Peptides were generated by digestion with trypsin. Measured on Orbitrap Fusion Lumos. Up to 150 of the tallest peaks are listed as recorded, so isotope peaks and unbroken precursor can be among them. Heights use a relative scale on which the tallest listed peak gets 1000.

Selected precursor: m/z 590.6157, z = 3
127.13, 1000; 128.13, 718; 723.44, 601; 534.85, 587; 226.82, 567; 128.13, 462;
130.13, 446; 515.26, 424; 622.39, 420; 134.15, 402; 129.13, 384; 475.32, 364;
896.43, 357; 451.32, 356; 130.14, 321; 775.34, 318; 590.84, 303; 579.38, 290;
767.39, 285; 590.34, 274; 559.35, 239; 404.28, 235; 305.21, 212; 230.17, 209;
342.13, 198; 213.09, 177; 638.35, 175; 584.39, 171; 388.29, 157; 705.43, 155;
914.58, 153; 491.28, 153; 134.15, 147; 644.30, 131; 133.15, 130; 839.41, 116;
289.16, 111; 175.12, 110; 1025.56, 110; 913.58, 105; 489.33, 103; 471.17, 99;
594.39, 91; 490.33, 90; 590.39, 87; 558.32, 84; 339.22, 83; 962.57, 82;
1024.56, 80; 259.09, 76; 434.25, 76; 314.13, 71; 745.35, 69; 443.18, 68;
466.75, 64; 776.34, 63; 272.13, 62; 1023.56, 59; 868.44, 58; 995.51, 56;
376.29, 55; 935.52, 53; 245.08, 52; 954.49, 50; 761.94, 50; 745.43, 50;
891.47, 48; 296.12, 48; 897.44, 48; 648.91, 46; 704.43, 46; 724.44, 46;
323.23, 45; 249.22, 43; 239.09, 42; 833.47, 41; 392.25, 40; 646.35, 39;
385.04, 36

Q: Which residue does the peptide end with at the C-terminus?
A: Arginine [R].

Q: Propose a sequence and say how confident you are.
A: (+304.21)-EGFEEVMEPENR, probability 99%

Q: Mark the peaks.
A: 127.13 is tag reporter, 128.13 is tag reporter, 128.13 is tag reporter, 129.13 is tag reporter, 130.13 is tag reporter, 130.14 is tag reporter, 133.15 is tag reporter, 134.15 is tag reporter, 134.15 is tag reporter, 175.12 is y1, 272.13 is y2-NH3, 289.16 is y2, 305.21 is intact tag, 434.25 is b1, 491.28 is b2, 515.26 is y4, 638.35 is b3, 644.30 is y5, 767.39 is b4, 775.34 is y6, 776.34 is y6 M+1, 868.44 is a5, 896.43 is b5, 897.44 is b5 M+1, 995.51 is b6
Looks chimeric with: (+304.21)-VAFTPDEEVGK(+304.21)GAK(+304.21) (4+), giving 451.32 is y1, 475.32 is b2, 579.38 is y3, 622.39 is b3, 723.44 is b4, 935.52 is b6